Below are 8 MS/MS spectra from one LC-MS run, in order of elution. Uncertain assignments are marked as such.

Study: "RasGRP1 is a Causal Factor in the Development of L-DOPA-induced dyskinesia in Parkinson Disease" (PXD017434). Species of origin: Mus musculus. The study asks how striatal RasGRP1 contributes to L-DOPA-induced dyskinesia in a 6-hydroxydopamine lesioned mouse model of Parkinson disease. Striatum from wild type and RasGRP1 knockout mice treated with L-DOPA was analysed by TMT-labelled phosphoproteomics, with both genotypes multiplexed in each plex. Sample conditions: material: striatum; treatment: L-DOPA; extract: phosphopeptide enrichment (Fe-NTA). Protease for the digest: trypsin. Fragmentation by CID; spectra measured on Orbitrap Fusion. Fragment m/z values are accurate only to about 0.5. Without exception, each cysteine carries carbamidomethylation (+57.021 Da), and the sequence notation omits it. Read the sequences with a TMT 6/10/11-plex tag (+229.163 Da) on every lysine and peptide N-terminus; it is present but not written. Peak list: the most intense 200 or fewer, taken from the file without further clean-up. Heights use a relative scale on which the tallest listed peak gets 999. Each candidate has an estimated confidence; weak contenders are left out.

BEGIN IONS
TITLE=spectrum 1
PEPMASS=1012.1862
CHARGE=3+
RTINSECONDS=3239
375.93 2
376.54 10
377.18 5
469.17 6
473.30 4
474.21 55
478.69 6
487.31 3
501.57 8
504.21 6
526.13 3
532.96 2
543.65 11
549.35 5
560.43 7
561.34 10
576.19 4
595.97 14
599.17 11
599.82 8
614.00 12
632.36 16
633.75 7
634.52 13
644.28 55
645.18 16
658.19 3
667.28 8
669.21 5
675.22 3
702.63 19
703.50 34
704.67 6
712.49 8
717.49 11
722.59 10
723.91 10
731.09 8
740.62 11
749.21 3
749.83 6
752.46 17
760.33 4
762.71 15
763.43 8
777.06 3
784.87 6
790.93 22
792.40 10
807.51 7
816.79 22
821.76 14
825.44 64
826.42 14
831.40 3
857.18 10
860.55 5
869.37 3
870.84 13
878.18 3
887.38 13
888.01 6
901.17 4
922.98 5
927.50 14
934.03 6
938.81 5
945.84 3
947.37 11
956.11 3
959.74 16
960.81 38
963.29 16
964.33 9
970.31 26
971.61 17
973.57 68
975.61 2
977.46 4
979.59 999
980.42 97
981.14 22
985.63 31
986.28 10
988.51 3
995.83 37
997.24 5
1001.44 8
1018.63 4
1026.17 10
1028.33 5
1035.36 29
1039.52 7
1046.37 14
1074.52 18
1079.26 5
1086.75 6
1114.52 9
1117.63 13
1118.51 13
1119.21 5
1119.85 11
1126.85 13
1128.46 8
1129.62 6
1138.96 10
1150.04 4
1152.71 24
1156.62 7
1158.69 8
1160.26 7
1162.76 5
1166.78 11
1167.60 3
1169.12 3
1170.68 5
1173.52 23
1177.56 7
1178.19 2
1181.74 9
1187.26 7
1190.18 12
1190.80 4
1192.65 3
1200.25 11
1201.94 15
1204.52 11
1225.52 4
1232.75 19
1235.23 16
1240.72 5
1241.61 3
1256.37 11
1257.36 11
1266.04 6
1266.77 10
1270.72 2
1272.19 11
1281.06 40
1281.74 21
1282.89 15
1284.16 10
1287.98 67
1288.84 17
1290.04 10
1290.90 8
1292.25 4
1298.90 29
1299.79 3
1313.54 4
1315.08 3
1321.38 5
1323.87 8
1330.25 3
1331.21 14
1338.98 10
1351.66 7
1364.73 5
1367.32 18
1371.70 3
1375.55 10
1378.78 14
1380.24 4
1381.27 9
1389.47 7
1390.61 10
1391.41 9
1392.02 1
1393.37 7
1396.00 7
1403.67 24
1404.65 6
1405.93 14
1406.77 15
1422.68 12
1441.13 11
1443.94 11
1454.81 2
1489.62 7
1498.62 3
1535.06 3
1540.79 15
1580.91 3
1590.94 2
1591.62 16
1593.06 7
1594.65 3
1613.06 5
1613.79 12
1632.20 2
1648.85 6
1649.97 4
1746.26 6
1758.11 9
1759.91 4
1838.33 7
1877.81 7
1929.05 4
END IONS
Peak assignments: y7+ (1287.98); b2+ (474.21); b5+ (703.50); b15-H3PO4++ (825.44); b19-H3PO4++ (1152.71); precursor-H3PO4+++ (979.59); b5+ M+1 (704.67); y7+ M+1 (1288.84)
Top candidate: EN[+0.9840]SAAPSPGRPQS[+79.9663]ASPAKEEQK (confidence 0.75); alternatively other (confidence 0.25)

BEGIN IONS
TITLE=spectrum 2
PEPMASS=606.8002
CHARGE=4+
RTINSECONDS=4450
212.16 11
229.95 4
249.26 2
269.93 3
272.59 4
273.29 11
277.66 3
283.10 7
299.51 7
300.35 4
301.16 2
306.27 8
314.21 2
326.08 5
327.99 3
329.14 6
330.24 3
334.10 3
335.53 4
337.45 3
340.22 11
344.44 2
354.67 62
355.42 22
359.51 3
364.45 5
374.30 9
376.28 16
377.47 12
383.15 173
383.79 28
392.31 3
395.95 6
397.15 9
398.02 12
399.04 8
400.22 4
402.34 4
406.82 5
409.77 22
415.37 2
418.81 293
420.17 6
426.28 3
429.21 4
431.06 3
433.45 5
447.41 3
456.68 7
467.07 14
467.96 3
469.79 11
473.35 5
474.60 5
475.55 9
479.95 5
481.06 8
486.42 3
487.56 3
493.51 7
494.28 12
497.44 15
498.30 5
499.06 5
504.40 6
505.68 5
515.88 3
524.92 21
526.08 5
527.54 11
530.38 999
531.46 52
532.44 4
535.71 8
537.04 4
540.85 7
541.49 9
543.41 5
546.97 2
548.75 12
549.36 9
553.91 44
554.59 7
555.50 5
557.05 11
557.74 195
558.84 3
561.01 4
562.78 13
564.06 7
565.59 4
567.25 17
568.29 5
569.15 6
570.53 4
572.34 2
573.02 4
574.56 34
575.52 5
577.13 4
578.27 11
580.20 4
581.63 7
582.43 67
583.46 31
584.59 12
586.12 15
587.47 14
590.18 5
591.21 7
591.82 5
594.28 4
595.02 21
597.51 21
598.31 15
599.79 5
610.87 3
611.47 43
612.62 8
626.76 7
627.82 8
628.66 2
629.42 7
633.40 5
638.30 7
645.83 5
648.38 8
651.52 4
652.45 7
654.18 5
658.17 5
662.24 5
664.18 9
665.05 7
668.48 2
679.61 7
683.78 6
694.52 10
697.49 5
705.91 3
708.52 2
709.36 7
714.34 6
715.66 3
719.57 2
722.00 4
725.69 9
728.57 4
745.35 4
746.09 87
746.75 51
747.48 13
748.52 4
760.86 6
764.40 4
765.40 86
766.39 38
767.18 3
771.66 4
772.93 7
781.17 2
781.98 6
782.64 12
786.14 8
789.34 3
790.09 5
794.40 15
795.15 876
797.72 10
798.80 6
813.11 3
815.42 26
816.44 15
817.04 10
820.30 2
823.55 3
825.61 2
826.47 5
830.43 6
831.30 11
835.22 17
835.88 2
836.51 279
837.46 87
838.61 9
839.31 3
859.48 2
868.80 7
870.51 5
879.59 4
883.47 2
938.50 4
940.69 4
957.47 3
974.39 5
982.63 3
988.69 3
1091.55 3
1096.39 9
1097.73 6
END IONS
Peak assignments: none
Top candidate: none found

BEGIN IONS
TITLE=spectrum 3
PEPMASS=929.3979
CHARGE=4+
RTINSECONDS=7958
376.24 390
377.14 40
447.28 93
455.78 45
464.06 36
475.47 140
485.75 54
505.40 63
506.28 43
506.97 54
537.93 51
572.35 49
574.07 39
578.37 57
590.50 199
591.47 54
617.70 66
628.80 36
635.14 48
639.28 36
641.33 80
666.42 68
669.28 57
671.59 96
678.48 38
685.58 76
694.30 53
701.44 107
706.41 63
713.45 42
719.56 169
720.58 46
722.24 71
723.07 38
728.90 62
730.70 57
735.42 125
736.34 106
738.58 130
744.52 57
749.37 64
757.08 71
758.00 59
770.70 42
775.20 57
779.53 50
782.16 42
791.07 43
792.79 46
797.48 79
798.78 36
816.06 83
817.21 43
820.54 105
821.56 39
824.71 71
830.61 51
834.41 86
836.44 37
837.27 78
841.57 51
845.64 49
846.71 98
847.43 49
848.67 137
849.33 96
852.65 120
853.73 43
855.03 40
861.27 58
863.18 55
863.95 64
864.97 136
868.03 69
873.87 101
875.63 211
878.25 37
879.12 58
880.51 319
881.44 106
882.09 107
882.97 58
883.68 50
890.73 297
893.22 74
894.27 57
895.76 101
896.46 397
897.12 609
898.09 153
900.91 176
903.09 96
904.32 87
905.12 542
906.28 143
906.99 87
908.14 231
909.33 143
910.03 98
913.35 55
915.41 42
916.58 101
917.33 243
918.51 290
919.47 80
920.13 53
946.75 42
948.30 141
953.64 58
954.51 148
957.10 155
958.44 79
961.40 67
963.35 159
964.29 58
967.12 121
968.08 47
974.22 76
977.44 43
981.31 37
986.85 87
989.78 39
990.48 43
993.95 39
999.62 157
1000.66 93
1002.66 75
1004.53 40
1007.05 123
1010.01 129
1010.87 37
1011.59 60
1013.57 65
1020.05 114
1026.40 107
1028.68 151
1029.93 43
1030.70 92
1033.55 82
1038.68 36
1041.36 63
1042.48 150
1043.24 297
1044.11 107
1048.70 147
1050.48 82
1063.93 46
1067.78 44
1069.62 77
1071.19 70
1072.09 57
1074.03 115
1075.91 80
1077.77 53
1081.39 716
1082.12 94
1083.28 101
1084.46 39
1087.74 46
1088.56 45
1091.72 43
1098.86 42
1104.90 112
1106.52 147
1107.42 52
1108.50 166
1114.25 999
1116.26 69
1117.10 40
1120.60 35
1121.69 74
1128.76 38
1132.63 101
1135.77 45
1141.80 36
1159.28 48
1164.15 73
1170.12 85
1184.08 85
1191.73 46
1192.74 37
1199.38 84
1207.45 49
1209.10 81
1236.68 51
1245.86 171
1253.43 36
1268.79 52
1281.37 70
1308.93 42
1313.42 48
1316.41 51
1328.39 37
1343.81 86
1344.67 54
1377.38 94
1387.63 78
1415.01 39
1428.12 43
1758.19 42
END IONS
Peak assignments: y1+ (376.24); y5+ (880.51); y8++ (641.33); y10++ (735.42); b7+ (961.40); b19++ (1074.03); y18-H3PO4++ (1028.68); y19-H3PO4++ (1108.50); b8-H2O+ (1042.48); precursor-H3PO4++++ (905.12); y1+ M+1 (377.14); y5+ M+1 (881.44)
Top candidate: SVGDEEDVPMICGGMGN[+0.9840]APVGMM[+15.9949]S[+79.9663]SEYDPK (confidence 0.30); alternatively other (confidence 0.70)

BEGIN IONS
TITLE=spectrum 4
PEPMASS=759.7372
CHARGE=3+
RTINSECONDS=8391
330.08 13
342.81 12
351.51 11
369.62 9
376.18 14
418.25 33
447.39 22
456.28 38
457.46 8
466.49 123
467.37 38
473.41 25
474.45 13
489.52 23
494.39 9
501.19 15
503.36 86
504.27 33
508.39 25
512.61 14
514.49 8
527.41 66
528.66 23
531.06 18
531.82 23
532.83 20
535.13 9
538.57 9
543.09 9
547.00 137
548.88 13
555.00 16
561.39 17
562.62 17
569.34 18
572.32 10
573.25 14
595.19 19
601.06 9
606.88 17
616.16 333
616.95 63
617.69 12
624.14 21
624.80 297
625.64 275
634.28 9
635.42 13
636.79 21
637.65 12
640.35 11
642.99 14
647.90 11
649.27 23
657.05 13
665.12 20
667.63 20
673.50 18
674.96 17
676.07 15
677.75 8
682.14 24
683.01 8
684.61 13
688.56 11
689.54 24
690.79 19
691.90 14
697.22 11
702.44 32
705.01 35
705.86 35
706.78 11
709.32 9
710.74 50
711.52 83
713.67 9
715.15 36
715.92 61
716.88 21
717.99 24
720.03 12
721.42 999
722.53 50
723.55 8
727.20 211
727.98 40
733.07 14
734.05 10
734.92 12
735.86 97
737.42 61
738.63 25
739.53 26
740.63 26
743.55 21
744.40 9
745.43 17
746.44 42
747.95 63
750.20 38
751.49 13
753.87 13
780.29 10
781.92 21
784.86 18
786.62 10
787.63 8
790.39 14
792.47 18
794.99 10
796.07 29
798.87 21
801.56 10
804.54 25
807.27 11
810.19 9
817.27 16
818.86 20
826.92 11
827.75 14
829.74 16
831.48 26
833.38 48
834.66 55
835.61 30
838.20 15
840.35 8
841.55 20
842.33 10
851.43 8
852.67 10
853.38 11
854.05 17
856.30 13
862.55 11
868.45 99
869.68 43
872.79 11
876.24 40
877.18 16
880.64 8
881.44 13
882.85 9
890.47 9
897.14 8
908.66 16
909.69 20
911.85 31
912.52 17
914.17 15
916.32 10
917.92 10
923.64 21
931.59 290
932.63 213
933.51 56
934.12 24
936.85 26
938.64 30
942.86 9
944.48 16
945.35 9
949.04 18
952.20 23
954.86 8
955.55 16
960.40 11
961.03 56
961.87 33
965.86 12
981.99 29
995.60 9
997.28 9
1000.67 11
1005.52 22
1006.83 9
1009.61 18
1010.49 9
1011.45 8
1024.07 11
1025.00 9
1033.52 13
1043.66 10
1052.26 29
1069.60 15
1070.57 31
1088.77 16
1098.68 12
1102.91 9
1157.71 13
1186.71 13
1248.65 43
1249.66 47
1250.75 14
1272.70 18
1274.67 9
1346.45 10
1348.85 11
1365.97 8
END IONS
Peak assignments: y5+ (527.41); y8+ (834.66); y9+ (931.59); y9++ (466.49); y12++ (636.79); b6+ (868.45); b7+ (1005.52); b7++ (503.36); b8++ (547.00); b18++ (1052.26); b10-H3PO4+ (1248.65); b10-H3PO4++ (624.80); b12-H3PO4++ (721.42); precursor-H3PO4+++ (727.20); y8+ M+1 (835.61); y9+ M+1 (932.63)
Top candidate: PFSPPIHSSS[+79.9663]PPPIAPLAR (confidence 0.85); alternatively PFSPPIHSS[+79.9663]SPPPIAPLAR (confidence 0.10); alternatively PFSPPIHS[+79.9663]SSPPPIAPLAR (confidence 0.05)
The peaks do not settle the modification site.
Molecular formula: C100[13C]4H163N25[15N]O29P
Protein: SH3-containing GRB2-like protein 3-interacting protein 1 (Sgip1, Q8VD37)

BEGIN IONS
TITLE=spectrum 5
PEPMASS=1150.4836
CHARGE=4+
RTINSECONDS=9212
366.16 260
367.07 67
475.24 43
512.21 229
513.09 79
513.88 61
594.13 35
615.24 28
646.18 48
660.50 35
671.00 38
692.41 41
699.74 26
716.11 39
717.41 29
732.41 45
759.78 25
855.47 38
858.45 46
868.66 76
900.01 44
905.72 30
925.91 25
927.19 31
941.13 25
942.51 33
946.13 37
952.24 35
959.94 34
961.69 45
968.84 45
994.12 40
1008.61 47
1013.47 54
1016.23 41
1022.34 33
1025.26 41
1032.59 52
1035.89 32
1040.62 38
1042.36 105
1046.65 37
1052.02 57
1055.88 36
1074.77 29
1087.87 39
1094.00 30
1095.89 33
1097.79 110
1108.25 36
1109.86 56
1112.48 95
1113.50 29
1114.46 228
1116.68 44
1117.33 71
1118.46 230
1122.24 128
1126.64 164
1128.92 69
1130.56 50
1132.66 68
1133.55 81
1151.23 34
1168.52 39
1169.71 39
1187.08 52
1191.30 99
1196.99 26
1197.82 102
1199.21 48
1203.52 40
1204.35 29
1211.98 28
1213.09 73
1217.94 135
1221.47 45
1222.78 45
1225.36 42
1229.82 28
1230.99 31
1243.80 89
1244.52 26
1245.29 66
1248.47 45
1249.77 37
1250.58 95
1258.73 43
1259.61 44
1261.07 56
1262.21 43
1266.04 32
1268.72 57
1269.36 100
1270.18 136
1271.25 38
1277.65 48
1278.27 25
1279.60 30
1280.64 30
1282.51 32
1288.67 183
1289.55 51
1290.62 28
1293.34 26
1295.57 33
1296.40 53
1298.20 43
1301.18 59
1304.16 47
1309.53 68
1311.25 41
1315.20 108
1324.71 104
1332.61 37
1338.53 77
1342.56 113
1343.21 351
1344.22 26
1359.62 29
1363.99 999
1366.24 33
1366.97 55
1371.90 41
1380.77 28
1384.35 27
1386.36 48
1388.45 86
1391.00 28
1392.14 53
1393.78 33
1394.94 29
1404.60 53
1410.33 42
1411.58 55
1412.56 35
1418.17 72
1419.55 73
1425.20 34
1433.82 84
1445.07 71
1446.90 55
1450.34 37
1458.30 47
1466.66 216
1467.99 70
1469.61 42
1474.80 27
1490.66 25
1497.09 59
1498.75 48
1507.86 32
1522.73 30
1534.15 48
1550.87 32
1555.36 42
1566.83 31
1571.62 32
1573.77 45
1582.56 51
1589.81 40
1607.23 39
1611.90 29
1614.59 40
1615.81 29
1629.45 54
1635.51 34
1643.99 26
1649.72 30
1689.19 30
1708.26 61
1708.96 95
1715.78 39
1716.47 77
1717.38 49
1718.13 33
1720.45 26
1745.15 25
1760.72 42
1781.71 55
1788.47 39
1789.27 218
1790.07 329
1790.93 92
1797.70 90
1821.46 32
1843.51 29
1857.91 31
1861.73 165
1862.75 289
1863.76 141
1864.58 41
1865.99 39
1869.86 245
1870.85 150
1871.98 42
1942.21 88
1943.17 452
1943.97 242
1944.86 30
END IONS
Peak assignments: y9+ (1122.24); y11+ (1566.83); y16++ (1097.79); y29++ (1861.73); b26++ (1862.75)
Top candidate: ECY[+79.9663]NPECTANGQWNQWGHWSGCSKSCDGGWERR as its M+1 isotope (confidence 0.20); alternatively ECYNPECT[+79.9663]ANGQWNQWGHWSGCSKSCDGGWERR as its M+1 isotope (confidence 0.05); alternatively other (confidence 0.75)
The peaks do not settle the modification site.

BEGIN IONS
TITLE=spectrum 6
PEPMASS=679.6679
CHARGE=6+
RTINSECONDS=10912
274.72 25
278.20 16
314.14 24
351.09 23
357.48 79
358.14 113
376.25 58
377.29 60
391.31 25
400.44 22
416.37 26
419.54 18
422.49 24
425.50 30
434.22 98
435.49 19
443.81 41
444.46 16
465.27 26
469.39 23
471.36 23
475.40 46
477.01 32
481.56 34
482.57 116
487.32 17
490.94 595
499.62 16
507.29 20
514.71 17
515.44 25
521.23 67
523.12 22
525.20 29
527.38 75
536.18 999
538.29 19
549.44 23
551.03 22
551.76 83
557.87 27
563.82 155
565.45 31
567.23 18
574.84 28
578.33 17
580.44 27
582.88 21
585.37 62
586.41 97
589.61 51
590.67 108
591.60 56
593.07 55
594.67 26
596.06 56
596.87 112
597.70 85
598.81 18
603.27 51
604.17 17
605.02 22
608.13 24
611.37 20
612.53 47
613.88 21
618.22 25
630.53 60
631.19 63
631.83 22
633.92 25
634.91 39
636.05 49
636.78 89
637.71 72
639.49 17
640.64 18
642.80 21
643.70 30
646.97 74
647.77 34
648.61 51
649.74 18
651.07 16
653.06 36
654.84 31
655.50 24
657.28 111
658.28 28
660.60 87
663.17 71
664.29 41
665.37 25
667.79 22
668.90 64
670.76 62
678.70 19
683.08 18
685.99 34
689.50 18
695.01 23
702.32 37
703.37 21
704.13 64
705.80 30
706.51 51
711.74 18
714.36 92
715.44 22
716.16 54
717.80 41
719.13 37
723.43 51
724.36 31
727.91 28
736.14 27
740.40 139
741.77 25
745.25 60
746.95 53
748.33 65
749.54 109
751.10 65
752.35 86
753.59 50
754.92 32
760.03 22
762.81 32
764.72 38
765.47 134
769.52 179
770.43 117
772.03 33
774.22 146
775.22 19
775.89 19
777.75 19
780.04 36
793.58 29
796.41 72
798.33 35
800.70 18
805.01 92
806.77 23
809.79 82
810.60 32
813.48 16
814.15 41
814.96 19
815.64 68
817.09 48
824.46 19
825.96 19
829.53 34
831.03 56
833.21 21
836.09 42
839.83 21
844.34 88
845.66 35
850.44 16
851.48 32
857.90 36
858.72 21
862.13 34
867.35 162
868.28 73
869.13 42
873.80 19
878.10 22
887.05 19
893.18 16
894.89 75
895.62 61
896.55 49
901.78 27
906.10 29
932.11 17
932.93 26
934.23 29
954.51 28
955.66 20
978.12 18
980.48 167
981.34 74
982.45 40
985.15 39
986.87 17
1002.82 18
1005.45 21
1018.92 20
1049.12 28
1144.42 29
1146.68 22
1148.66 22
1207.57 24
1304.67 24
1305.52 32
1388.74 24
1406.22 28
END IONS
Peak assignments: y1+ (376.25); y3+ (586.41); y8++ (536.18); y10++ (636.78); y13++ (752.35); y15++ (844.34); b6+ (867.35); b6++ (434.22); b7+ (980.48); b7++ (490.94); b9+ (1148.66); y1-H2O+ (358.14); b6+ M+1 (868.28); b7+ M+1 (981.34)
Top candidate: SGSEYNLPAFMSLYS[+79.9663]PTETPSGSSTTPSSGRPLK as its M+1 isotope (confidence 0.50); alternatively SGSEYNLPAFMS[+79.9663]LYSPTETPSGSSTTPSSGRPLK as its M+1 isotope (confidence 0.20); alternatively SGSEYNLPAFMSLYSPTET[+79.9663]PSGSSTTPSSGRPLK as its M+1 isotope (confidence 0.05); alternatively other (confidence 0.25)
The peaks do not settle the modification site.

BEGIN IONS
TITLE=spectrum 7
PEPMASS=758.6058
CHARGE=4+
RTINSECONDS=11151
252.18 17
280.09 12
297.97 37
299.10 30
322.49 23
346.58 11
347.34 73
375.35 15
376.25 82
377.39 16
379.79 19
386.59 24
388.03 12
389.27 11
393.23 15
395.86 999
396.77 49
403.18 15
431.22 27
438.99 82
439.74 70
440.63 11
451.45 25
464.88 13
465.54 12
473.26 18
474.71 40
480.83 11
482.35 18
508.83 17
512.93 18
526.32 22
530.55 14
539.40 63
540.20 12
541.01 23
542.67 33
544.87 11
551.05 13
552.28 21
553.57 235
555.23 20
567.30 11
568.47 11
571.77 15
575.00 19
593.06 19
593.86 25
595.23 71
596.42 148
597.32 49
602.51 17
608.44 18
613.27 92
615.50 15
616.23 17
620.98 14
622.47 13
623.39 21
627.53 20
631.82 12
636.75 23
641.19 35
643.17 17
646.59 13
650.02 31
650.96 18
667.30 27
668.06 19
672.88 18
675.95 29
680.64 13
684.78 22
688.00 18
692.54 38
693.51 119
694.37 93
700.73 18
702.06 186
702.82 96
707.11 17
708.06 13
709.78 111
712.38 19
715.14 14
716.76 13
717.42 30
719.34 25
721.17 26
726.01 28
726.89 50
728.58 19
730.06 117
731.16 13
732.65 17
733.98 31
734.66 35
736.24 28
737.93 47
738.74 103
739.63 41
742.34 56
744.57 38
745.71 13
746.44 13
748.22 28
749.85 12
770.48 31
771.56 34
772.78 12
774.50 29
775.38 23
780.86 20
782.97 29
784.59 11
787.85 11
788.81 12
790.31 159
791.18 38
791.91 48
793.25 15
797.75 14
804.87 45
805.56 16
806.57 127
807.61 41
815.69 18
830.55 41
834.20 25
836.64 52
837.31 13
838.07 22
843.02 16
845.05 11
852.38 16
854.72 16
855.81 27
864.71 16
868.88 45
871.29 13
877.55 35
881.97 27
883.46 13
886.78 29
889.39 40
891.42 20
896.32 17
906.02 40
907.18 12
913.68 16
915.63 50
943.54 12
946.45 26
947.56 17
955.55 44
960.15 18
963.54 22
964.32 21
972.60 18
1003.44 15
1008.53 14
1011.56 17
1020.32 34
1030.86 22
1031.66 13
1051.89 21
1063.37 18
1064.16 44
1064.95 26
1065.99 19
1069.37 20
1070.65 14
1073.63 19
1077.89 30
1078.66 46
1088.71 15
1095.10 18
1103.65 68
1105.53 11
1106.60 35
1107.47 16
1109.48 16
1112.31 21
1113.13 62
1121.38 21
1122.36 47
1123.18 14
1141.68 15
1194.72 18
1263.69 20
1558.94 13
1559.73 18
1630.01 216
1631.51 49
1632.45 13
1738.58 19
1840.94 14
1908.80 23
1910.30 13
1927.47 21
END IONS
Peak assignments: y1+ (376.25); y2+ (539.40); y3+ (596.42); y4+ (693.51); y5+ (790.31); y5++ (395.86); y6+ (877.55); y8++ (553.57); y11++ (702.06); y14++ (836.64); b4+ (774.50); b5+ (889.39); b6+ (946.45); b7+ (1106.60); b12-H2O++ (806.57); y1+ M+1 (377.39); y2+ M+1 (540.20); y3+ M+1 (597.32); y5+ M+1 (791.18); b6+ M+1 (947.56); b7+ M+1 (1107.47)
Top candidate: YAYFN[+0.9840]GCSS[+79.9663]PTAPLSPMSPPGYK (confidence 0.90)
Molecular formula: C129[13C]8H202N27[15N]2O42PS2
Protein: Gap junction alpha-1 protein (Gja1, P23242)

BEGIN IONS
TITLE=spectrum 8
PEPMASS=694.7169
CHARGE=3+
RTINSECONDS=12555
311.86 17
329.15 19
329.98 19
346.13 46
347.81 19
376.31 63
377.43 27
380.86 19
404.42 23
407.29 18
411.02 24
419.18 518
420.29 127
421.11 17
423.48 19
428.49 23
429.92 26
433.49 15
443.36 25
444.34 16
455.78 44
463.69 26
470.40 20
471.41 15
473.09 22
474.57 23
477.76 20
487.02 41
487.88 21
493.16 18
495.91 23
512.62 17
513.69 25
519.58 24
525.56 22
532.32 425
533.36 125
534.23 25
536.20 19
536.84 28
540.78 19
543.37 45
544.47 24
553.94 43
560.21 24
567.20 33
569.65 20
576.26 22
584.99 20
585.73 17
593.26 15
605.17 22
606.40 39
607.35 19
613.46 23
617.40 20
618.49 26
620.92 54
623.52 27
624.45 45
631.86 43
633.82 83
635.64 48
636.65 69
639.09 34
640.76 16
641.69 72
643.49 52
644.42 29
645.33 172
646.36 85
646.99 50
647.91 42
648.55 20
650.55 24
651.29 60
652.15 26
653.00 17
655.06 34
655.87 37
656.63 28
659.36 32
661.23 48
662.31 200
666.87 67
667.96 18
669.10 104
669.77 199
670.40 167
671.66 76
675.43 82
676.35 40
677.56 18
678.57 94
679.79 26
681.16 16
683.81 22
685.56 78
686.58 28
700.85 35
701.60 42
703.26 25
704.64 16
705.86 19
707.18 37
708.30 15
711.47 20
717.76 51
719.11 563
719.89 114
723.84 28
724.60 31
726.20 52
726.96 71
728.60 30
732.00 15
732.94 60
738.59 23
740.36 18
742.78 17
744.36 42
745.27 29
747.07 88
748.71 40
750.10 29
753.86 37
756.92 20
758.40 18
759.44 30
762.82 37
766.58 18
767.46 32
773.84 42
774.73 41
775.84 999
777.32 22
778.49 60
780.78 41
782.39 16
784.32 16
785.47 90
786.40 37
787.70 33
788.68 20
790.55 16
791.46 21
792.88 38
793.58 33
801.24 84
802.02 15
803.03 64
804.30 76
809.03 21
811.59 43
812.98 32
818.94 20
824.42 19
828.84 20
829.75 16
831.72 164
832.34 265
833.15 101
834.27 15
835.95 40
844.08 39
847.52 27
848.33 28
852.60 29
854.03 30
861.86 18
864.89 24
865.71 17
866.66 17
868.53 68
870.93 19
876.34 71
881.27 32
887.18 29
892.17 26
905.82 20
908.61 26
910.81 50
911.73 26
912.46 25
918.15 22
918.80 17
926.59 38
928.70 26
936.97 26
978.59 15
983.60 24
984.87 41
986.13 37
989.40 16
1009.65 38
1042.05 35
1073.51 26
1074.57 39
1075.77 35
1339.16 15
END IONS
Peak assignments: y3+ (419.18); y4+ (532.32); y5+ (645.33); y6+ (744.36); y9+ (1073.51); b3+ (543.37); b10++ (633.82); b12++ (719.11); b13++ (775.84); b14++ (832.34); b12-H3PO4++ or b11++ (669.77); y3+ M+1 (420.29); y4+ M+1 (533.36); y5+ M+1 (646.36)
Top candidate: TIVAAGS[+79.9663]VEEAVILPFR as its M+1 isotope (confidence 0.80); alternatively other (confidence 0.20)